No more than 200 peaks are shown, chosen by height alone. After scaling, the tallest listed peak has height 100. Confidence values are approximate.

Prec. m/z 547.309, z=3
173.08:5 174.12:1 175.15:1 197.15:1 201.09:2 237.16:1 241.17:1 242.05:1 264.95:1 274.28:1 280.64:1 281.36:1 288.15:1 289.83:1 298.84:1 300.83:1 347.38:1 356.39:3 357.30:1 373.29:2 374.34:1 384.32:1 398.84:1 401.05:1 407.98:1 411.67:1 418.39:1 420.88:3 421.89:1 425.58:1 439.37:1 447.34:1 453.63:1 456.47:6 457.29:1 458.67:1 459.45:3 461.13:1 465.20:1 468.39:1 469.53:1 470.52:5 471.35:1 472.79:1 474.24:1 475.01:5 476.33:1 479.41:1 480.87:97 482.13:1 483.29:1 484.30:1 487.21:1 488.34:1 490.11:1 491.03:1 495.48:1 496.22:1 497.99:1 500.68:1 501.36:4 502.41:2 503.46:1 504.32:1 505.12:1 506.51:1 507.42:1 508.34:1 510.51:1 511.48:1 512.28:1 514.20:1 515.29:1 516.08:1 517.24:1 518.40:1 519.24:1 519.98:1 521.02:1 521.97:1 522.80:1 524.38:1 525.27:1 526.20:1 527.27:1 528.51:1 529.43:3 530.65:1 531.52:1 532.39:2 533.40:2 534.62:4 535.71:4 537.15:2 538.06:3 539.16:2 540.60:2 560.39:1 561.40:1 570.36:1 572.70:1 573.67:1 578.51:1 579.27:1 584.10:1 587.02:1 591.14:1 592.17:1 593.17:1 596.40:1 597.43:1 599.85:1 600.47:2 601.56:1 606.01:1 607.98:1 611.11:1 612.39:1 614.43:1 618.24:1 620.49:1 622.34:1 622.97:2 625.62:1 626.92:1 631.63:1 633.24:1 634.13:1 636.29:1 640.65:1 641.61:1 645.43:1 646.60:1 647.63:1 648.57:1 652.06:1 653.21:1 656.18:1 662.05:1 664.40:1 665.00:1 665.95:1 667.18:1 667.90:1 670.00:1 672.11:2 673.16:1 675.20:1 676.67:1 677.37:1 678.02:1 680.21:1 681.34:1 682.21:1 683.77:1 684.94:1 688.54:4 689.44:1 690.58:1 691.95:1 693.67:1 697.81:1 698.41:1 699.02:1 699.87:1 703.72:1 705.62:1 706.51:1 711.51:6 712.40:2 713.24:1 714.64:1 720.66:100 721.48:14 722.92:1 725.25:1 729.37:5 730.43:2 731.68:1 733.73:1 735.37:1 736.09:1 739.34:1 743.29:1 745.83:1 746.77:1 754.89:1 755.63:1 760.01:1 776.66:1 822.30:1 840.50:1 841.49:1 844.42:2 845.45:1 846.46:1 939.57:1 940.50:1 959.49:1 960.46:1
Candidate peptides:
1. SLPVRKDDEVQVVR [near certain, 99%]
Modifications: none
Molecular formula: C70H122N22O23
Calculated mass: 1638.9053 Da
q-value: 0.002
Explained peaks: 173.08 (a2); 201.09 (b2); 501.36 (y4); 502.41 (y4 iso1); 600.47 (y5); 601.56 (y5 iso1); 672.11 (y11^2); 720.66 (y12^2); 729.37 (y6); 730.43 (y6 iso1); 844.42 (y7); 845.45 (y7 iso1)

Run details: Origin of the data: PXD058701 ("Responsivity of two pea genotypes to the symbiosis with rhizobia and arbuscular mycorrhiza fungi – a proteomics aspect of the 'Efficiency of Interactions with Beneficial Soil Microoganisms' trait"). The sample was prepared from Lathyrus oleraceus. Experimental condition: strain: k-8274 (cv. Vendevil, highly responsive); material: root; treatment: Rhizobium leguminosarum bv. viciae RCAM 1026 + arbuscular mycorrhizal fungi; time: 4 weeks growth; medium: non-sterile soil. For digestion, trypsin was used. Instrument = LTQ Orbitrap; fragmentation = CID. Low-resolution MS/MS; allow 0.5 m/z on fragment masses.